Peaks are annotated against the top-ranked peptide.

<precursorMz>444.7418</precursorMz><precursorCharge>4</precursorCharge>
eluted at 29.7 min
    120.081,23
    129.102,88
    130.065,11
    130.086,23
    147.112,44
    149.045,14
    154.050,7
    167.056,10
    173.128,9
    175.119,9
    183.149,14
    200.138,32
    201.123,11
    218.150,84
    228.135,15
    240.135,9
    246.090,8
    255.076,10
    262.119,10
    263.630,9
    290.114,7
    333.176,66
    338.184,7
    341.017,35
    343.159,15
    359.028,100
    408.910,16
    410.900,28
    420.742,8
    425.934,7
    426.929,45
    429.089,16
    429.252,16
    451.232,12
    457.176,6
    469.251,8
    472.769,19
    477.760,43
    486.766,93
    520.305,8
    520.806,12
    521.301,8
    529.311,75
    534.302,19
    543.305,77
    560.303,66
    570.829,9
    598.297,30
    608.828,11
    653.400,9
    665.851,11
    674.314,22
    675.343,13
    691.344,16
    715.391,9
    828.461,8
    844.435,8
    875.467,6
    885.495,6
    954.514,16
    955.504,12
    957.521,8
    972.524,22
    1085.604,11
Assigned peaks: 147.112 (y_1+) | 218.150 (y_2+) | 333.176 (y_3+) | 560.303 (y_5+) | 691.344 (y_6+) | 338.184 (b_5++) | 885.495 (b_7+) | 972.524 (b_8+) | 486.766 (b_8++) | 1085.604 (b_9+) | 543.305 (b_9++) | 608.828 (b_10++) | 665.851 (b_11++) | 129.102 (y_1-H2O+) | 130.086 (y_1-NH3+) | 200.138 (y_2-H2O+) | 201.123 (y_2-NH3+) | 674.314 (y_6-NH3+) | 240.135 (b_2-H2O+) | 954.514 (b_8-H2O+) | 955.504 (b_8-NH3+) | 477.760 (b_8-H2O++) | 534.302 (b_9-H2O++) | 228.135 (int(NI)) | 246.090 (int(MN)) | 262.119 (int(NF)) | 343.159 (int(NID)) | 120.081 (immonium F)
ID: KENFRPISLMNIDAK
Assignment confidence: 0.99
Modifications: none
Molecular formula: C78H130N22O23S
Precursor error: -1.1 ppm
Matched intensity: 58%
Bond coverage: 9 of 14
From protein: LINE-1 retrotransposable element ORF2 protein (O00370)
Location: 527-541
Taxon: Homo sapiens
Order not fixed by the main ion series: K1-R5, P6-I7

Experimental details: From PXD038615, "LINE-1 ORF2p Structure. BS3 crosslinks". organism=Homo sapiens. Sample details: material: purified full-length ORF2p protein; treatment: BS3 cross-linker. The enzyme used for digestion was trypsin. Mass spectrometer: Orbitrap Exploris 480. Fragmentation method: HCD.